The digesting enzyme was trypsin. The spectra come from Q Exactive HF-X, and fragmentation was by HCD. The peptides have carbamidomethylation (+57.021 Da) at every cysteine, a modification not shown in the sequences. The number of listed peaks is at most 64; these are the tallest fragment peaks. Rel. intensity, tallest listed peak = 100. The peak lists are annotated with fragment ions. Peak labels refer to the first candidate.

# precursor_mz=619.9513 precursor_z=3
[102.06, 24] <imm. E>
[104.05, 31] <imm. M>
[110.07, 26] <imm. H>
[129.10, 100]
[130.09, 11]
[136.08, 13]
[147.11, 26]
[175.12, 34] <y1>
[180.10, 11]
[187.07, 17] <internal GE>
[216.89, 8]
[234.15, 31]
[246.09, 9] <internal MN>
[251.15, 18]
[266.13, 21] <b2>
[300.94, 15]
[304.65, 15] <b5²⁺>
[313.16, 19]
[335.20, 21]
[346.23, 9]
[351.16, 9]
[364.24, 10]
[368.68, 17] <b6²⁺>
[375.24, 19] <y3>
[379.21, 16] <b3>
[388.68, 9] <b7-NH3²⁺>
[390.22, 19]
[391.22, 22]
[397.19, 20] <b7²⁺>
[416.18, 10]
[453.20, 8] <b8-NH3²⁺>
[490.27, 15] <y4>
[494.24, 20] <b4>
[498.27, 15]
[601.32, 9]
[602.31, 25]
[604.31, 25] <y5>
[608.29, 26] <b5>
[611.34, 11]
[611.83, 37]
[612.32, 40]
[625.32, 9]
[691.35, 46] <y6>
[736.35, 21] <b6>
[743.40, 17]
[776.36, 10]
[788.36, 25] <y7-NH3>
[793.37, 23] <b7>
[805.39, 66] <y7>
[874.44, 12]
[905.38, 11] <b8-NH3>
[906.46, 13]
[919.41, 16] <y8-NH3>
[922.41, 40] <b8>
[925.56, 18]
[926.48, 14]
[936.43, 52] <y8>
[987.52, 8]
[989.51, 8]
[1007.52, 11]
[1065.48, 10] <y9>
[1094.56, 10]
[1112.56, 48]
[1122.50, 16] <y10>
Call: HQLDNQGEMNSNDSIR - firm, 99%
Elemental formula: C72H116N26O30S
Share of listed intensity explained: 50%
Bonds covered: 13 of 15
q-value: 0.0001
Measured neutral mass: 1856.832 Da
Apparently also in the isolation window: KGESEVLYTSK (2+, m/z 620.83): y1 147.11, y2 234.15, y3 335.20, y4 498.27, b7 743.40, b8 906.46, b9 1007.52, y10 1112.56